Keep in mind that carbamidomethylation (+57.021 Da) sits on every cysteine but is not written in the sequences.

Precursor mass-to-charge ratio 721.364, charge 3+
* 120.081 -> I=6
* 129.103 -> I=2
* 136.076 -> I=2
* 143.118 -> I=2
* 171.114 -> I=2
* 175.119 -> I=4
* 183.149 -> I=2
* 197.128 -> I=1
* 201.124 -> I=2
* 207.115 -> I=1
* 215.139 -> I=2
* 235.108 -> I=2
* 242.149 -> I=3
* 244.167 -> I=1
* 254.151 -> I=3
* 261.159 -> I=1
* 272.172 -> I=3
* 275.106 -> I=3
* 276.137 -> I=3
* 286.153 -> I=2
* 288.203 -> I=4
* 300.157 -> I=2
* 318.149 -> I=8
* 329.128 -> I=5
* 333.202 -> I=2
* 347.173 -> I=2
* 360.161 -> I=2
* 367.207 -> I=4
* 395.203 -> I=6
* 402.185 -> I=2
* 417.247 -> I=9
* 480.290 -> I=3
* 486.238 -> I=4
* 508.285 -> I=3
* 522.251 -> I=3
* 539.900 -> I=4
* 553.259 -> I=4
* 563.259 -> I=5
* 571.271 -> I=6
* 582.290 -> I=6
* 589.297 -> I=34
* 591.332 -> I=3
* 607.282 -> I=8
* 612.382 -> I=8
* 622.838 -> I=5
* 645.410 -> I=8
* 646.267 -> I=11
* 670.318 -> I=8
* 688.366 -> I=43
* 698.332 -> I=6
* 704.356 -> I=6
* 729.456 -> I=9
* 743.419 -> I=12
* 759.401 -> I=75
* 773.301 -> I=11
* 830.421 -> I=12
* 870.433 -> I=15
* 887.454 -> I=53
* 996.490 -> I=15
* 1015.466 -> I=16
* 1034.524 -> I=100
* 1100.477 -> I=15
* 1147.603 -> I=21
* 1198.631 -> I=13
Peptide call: AVM(ox)PACIQQLFQAVGDELR
Certainty: 99%
PTMs: oxidation on M3
Chemical formula: C93H152N26O29S2
Calculated monoisotopic mass: 2161.0660 Da
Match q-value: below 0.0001
Source protein: Signal peptidase complex catalytic subunit SEC11 (BN1205_080120, B9Q1Z7)
Protein positions: 36-54
Organism: Toxoplasma gondii
Neutral mass: 2161.070 Da
Order not shown by the fragments: A1-V2, P4-A5, I7-Q9, G15-D16
Peak assignments: 120.08 (immonium F), 143.12 (a2), 171.11 (b2), 175.12 (y1), 242.15 (internal-IQ), 254.15 (b3-CH4SO), 261.16 (internal-LF), 276.14 (internal-FQ), 288.20 (y2), 318.15 (b3), 329.13 (internal-PAC), 347.17 (internal-FQA), 417.25 (y3), 486.24 (b5), 589.30 (y5), 646.27 (b6), 688.37 (y6), 698.33 (internal-PACIQQ), 759.40 (y7), 830.42 (y14-NH3²⁺), 870.43 (y8-NH3), 887.45 (y8), 996.49 (y17²⁺), 1015.47 (b9), 1034.52 (y9), 1147.60 (y10)

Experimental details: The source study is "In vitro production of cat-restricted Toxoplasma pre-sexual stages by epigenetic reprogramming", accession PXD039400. The study covers Homo sapiens and Toxoplasma gondii RH. Cleaved with trypsin. Instrument of acquisition: Q Exactive HF.